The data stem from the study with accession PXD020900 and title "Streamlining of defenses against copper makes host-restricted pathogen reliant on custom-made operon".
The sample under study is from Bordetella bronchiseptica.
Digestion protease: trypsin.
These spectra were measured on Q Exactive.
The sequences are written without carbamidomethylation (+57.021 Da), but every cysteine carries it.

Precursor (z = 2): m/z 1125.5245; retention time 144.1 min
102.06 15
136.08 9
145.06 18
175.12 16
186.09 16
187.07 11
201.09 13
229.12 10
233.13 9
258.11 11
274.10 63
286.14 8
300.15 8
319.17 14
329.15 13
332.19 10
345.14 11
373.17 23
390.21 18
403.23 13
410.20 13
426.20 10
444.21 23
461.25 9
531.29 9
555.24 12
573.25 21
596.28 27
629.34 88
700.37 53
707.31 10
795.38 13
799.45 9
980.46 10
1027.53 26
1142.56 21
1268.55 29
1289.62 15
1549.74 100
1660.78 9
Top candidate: SGEVAEQPYFDNNVAPAAAGSR, 0.99
Mods: none | Monoisotopic mass: 2249.0349 Da | Mass error: -0.2 ppm | Backbone bonds with an ion: 16 of 21 | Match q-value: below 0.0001 | Taxon: Bordetella bronchiseptica | Measured neutral mass: 2249.034 Da | Stretches of unproven order: S1-G2, P8-Y9, P16-A17, G20-S21
Ion assignments: 102.06: imm. E, 136.08: imm. Y, 145.06: b2, 175.12: y1, 187.07: internal-GE, 201.09: internal-AE, 229.12: internal-EV, 258.11: internal-EQ, 274.10: b3, 286.14: internal-GEV, 300.15: internal-EVA, 319.17: y3, 329.15: internal-AEQ, 373.17: b4, 390.21: y4, 426.20: b5-H2O, 444.21: b5, 461.25: y5, 555.24: b6-H2O, 573.25: b6, 629.34: y7, 700.37: y8, 799.45: y9, 980.46: y19-NH3++, 1027.53: y11, 1142.56: y12, 1289.62: y13, 1549.74: y15, 1660.78: y16-NH3